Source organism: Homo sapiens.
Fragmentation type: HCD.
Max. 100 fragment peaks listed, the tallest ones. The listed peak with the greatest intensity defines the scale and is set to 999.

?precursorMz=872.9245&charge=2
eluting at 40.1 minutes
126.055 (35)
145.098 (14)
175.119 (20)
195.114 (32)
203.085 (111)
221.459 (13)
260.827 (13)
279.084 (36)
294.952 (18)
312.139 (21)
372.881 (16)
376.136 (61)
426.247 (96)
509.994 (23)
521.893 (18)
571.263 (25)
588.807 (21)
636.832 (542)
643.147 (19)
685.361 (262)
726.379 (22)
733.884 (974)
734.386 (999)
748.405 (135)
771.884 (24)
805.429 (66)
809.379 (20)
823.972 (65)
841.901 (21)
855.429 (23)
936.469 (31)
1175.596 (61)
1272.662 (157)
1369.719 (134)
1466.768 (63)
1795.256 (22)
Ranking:
- M[Oxidation]MPPPPAAMGPPGAPPGR (55%)
- MM[Oxidation]PPPPAAMGPPGAPPGR (45%)
Measured neutral mass: 1743.834 Da
Ion assignments (top candidate): 175.119 y1 +R, 426.247 y4 +PPG, 748.405 y8, 805.429 y9 +G, 936.469 y10 +M, 1175.596 y13 +PAA, 1272.662 y14 +P, 636.832 y14++, 1369.719 y15 +P, 685.361 y15++, 1466.768 y16 +P, 733.884 y16++, 279.084 b2 +M[Oxidation]M, 376.136 b3 +P, 809.379 b8, 312.139 b3-CH4SO, 195.114 int PP, 203.085 int AM, 734.386 y16++ iso1